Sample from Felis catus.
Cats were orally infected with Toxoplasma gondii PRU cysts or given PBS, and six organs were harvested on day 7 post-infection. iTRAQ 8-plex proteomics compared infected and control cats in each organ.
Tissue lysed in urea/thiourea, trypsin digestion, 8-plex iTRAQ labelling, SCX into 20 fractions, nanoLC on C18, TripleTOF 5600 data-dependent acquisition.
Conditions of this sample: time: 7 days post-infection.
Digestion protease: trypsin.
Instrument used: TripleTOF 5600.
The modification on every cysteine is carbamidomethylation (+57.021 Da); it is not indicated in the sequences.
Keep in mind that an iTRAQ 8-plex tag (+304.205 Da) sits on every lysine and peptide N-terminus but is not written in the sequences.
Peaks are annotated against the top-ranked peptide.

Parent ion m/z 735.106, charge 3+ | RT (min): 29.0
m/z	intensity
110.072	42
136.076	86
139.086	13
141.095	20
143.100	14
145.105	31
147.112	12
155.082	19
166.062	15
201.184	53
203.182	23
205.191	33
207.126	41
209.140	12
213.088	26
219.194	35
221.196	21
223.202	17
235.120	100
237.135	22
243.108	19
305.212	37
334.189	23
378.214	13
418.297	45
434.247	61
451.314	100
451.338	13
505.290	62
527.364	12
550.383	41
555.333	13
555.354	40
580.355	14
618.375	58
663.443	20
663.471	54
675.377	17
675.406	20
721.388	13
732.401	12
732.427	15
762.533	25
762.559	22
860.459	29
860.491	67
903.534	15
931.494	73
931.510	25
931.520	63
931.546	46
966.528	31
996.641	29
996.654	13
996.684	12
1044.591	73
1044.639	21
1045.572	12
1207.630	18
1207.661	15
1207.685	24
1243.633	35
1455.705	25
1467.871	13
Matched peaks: {"451.314": "y1", "550.383": "y2", "663.471": "y3", "762.533": "y4", "996.654": "y6", "580.355": "y7²⁺", "434.247": "b1", "505.290": "b2", "618.375": "b3", "675.406": "b4", "732.427": "b5", "860.491": "b6", "931.520": "b7", "1044.591": "b8", "1207.661": "b9", "721.388": "b11²⁺", "209.140": "int. HV-CO", "235.120": "int. PH", "237.135": "int. HV", "243.108": "int. GGQ", "334.189": "int. PHV", "110.072": "imm. H", "136.076": "imm. Y", "305.212": "intact tag"}
Peptide call: EALGGQALYPHVLVK (high, 99%)
Calculated mass: 2202.2986 Da
Intensity explained: 51%
Backbone bonds with an ion: 13 of 14
Protein's organism: Felis catus
Residues whose order the peaks leave open: P10-H11